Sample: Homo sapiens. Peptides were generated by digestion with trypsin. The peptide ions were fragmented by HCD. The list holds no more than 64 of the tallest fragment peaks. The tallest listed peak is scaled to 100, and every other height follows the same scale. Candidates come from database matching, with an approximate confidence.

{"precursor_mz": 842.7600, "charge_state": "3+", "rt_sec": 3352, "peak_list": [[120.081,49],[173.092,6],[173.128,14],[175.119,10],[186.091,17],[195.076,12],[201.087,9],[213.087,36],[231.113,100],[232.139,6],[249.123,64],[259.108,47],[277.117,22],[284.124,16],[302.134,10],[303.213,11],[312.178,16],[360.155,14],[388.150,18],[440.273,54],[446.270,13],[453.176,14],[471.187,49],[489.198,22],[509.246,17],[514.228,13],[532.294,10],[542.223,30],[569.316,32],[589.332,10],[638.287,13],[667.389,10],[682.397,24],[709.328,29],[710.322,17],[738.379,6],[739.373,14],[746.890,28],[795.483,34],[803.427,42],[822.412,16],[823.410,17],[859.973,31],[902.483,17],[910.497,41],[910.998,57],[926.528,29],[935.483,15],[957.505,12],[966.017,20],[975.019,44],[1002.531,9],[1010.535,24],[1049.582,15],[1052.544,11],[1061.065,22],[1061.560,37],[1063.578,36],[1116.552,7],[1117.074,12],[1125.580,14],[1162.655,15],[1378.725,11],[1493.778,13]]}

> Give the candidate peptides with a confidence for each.
* EFETAETLLNSEVHMLLEHRK, probability 0.99

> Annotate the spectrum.
120.081 is immonium F; 173.092 is int. TA; 201.087 is int. AE; 249.123 is a2; 259.108 is b2-18; 277.117 is b2; 284.124 is int. ETA-18; 302.134 is int. ETA; 303.213 is y2; 388.150 is b3-18; 440.273 is y3; 489.198 is b4-18; 532.294 is y8^2+; 569.316 is y4; 682.397 is y5; 738.379 is y12-17^2+; 746.890 is y12^2+; 795.483 is y6; 803.427 is y13^2+; 859.973 is y14^2+; 910.497 is y15^2+; 910.998 is y15^2+ M+1; 926.528 is y7; 966.017 is y16-18^2+; 975.019 is y16^2+; 1010.535 is y17^2+; 1052.544 is y18-17^2+; 1061.065 is y18^2+; 1061.560 is y18^2+ M+1; 1063.578 is y8; 1117.074 is y19-17^2+; 1125.580 is y19^2+; 1162.655 is y9; 1378.725 is y11

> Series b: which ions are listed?
b2.

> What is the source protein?
DNA-directed RNA polymerase II subunit RPB4 (POLR2D, O15514), residues 25 to 45.